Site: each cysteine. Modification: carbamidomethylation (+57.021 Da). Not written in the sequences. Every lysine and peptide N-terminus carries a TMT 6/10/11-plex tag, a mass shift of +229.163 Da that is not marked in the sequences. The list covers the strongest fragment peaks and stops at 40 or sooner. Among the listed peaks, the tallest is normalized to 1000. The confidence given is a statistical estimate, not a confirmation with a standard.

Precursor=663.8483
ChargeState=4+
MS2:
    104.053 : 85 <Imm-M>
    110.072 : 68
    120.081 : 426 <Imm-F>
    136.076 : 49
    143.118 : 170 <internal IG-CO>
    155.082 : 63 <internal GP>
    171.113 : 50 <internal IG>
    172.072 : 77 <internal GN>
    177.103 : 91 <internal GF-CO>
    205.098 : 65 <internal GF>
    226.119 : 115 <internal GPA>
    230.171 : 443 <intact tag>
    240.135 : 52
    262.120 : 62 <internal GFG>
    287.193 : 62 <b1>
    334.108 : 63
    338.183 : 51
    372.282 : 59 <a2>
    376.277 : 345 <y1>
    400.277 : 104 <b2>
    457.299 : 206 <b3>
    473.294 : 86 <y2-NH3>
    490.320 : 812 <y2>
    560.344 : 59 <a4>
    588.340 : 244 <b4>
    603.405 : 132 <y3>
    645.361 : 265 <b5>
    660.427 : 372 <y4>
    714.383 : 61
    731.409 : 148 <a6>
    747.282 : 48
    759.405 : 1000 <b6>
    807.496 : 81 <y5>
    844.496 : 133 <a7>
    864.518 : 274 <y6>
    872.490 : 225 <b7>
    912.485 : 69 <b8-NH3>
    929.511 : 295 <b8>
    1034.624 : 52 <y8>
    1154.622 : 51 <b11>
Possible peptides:
1. GIGMGNIGPAGM[+15.9949]GMEGIGFGINK: 0.50
2. GIGMGNIGPAGMGM[+15.9949]EGIGFGINK: 0.45
Too few site-determining ions to place the modification firmly.
Species: Homo sapiens

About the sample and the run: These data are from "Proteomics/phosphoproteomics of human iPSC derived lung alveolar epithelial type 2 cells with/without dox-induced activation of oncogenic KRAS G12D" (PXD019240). Sample from Homo sapiens. Proteins were proteolysed with trypsin. The instrument in this experiment was Q Exactive HF-X. Processing: isotope clusters collapsed and converted to charge 1; other peaks left as measured.